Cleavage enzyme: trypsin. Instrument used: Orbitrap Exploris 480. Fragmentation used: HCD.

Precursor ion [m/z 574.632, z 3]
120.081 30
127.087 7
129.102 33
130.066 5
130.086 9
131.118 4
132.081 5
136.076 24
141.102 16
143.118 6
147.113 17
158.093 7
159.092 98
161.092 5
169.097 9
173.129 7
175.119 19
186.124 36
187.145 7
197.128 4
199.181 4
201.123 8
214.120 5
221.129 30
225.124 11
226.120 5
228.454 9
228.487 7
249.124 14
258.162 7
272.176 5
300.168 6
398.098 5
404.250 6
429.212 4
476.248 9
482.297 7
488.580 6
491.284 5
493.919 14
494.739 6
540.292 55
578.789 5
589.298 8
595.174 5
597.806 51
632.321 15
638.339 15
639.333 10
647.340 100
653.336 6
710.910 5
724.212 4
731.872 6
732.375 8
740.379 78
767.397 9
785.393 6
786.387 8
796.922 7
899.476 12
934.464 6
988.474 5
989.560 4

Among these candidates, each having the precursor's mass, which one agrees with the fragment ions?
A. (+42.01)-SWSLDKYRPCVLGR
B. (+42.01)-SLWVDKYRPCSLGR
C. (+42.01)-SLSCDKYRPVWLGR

Choose B, (+42.01)-SLWVDKYRPCSLGR.

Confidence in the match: 99%
Interpreted peaks: 175.119 (y1) | 632.321 (y6) | 476.248 (y8++) | 540.292 (y9++) | 597.806 (y10++) | 647.340 (y11++) | 740.379 (y12++) | 493.919 (y12+++) | 796.922 (y13++) | 429.212 (b3) | 934.464 (b7) | 158.093 (y1-NH3) | 589.298 (y10-NH3++) | 638.339 (y11-H2O++) | 731.872 (y12-NH3++) | 225.124 (b2-H2O) | 173.129 (int SL-CO) | 201.123 (int SL) | 272.176 (int LW-CO) | 300.168 (int LW) | 136.076 (immonium Y) | 159.092 (immonium W) | 732.375 (y12-NH3++ iso1)